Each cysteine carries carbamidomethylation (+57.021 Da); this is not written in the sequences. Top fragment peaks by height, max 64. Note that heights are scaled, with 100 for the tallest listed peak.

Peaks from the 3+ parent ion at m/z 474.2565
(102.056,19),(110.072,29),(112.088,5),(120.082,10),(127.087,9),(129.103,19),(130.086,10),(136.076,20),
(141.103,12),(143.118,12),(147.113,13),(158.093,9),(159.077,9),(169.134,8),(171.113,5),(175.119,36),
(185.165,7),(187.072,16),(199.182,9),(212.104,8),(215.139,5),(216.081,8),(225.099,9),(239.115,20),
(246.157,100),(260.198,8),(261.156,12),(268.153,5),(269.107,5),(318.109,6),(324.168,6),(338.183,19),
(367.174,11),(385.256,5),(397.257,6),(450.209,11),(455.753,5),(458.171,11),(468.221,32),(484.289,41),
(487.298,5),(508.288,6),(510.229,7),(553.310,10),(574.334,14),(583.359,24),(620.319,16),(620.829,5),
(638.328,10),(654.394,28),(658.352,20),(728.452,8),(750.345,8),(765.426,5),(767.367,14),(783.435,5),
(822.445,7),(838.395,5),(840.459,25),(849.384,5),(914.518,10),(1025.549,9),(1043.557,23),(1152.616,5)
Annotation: 147.113 -> y1, 260.198 -> y2, 397.257 -> y3, 484.289 -> y4, 583.359 -> y5, 654.394 -> y6, 783.435 -> y7, 840.459 -> y8, 239.115 -> b2, 367.174 -> b3, 468.221 -> b4, 638.328 -> b6, 767.367 -> b7, 129.103 -> y1-H2O, 130.086 -> y1-NH3, 765.426 -> y7-H2O, 822.445 -> y8-H2O, 450.209 -> b4-H2O, 620.319 -> b6-H2O, 750.345 -> b7-NH3, 324.168 -> int VSH, 338.183 -> int SHL, 102.056 -> immonium E, 110.072 -> immonium H
Best candidate: THQTIGEAVSHLK [0.99]
Theoretical neutral mass: 1419.7470 Da | Precursor mass error: +0.5 ppm | Explained intensity: 45% | Backbone bonds with an ion: 11 of 12 | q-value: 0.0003 | Protein: tRNA (guanosine(18)-2'-O)-methyltransferase (trmH, A0A7H8UAV3) | Precursor neutral mass: 1419.748 Da

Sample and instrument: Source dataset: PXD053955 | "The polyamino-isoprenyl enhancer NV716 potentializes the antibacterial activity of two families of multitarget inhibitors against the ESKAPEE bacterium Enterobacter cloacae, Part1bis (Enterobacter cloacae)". The biological source of the sample is Enterobacter cloacae. Conditions of this sample: strain: ATCC 23355; material: cell lysate; extract: streptavidin enrichment of click-labelled proteins. Proteolysis: trypsin. The mass spectrometer used for acquisition was Q Exactive Plus. Fragment peaks have been charge-reduced to 1+ wherever their charge could be determined.